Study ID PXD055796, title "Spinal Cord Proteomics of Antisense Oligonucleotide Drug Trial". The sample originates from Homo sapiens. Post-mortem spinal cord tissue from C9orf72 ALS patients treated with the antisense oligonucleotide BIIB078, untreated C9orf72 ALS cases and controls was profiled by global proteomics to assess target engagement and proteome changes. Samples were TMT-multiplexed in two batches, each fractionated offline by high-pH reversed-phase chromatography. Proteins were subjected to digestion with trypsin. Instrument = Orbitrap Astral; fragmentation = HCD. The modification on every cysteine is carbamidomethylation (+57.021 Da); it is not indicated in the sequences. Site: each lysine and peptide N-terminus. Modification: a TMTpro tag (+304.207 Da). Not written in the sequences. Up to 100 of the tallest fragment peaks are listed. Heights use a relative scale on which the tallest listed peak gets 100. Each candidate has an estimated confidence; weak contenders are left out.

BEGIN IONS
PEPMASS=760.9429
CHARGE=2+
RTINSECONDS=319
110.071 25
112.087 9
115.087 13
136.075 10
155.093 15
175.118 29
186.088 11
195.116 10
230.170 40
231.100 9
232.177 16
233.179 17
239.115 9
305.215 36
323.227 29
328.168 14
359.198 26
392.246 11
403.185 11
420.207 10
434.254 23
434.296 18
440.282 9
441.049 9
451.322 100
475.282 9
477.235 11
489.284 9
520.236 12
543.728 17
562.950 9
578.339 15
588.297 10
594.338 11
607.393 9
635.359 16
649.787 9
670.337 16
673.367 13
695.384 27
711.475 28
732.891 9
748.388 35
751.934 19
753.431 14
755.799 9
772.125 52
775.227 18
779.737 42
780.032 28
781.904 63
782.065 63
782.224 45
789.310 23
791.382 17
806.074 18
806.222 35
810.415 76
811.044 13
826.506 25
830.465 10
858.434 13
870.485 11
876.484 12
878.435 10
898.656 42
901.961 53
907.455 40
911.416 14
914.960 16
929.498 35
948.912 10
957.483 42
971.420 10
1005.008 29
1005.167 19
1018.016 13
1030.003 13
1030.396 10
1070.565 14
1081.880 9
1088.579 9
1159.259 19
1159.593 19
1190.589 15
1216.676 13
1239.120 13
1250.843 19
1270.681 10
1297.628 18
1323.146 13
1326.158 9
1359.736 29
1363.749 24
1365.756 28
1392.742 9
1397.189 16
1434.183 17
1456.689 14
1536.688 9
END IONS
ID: STTTDFIK
Est. probability: 98%
PTMs: only the fixed ones; Chemical formula: C56[13C]14H115N11[15N]4O21; Mass error: -2.0 ppm; Bonds covered: 6 of 7; Termini: one end was not made by the enzyme; Residues whose order the peaks leave open: none
Explained peaks: 451.322 (y1), 810.415 (b5), 957.483 (b6), 305.215 (tag ion), 711.475 (y3), 695.384 (b4), 826.506 (y4), 751.934 (parent-18^2), 434.296 (y1-17), 1070.565 (b7), 594.338 (b3), 392.246 (b1), 475.282 (b2-18)